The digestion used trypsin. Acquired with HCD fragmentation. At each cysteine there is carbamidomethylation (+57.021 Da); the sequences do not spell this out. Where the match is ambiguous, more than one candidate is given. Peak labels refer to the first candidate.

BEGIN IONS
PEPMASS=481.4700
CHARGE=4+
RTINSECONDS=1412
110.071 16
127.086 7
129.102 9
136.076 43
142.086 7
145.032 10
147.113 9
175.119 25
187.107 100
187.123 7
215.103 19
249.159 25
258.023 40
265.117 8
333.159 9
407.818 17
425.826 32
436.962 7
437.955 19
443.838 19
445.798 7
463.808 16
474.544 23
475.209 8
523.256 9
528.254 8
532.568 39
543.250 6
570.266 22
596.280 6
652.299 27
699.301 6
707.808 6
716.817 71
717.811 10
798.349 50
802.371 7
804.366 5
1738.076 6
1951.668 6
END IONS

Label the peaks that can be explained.
y1 +R (175.119); y4 +HSE (528.254); y5++ +H (333.159); y6 +H (802.371); y8++ +SR (523.256); y10++ +EE (652.299); y11++ +E (716.817); y12++ +Y (798.349); y12+++ (532.568); y13+++ +I (570.266); b2 +DV (215.103); y11-H2O++ (707.808); a2 (187.107); imm H (110.071); imm Y (136.076)

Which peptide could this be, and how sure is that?
DVIYEEESRHHHSER
Estimated probability: 0.90

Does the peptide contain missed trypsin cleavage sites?
missed=1; after R9.

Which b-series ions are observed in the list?
b2.

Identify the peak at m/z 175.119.
The identity of the m/z 175.119 peak is y1: the last residue (R), charge 1+.